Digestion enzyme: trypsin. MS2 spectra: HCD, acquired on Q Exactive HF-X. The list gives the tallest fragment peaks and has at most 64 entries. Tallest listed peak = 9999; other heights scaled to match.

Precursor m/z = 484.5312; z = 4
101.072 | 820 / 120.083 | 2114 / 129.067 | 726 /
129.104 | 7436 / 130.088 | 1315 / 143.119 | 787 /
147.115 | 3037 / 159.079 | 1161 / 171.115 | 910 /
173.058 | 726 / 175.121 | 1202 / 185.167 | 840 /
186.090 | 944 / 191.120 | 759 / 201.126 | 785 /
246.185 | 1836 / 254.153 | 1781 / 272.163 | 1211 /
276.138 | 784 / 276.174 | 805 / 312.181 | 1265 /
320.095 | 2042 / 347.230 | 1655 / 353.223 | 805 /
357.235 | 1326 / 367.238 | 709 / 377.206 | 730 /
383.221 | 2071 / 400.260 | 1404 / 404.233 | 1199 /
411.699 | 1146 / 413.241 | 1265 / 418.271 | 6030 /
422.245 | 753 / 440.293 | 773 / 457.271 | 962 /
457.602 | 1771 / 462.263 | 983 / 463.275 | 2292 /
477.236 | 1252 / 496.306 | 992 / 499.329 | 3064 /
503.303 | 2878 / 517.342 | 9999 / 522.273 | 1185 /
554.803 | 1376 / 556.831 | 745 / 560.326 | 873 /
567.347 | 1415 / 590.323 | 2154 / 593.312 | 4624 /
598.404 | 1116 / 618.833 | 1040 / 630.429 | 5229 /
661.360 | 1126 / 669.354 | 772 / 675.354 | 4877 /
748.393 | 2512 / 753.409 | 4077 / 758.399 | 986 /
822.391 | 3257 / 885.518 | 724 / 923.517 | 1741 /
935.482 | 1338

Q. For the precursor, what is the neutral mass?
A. The value is 1934.096 Da, the product of (m/z − 1.00728) and 4.

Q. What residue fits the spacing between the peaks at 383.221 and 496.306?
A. Measured gap 113.085 versus residue mass 113.084: a match to leucine or isoleucine (L/I).

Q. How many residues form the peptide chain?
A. 20 residues long.

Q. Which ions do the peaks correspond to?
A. 753.41 y(7) | 499.33 b(5) | 590.32 y(12)^2+ | 383.22 y(3) | 923.52 y(9) | 567.35 y(5) | 554.80 y(11)^2+ | 312.18 y(2) | 175.12 y(1) | 598.40 b(6) | 618.83 y(13)^2+ | 496.31 y(4) | 462.26 y(9)^2+ | 186.09 int. GAG | 101.07 imm(Q) | 669.35 y(14)^2+ | 377.21 y(7)^2+

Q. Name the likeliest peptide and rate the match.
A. SKVALVTGAGQGIGEAIAHR 0.99
Another precursor seems to contribute: KFAGVGDM[Oxidation]IVATVK (3+), giving 147.12 y(1) | 246.19 y(2) | 276.17 b(2) | 347.23 y(3) | 404.23 b(4) | 418.27 y(4) | 503.30 b(5) | 517.34 y(5) | 560.33 b(6) | 630.43 y(6) | 675.35 b(7) | 822.39 b(8) | 935.48 b(9)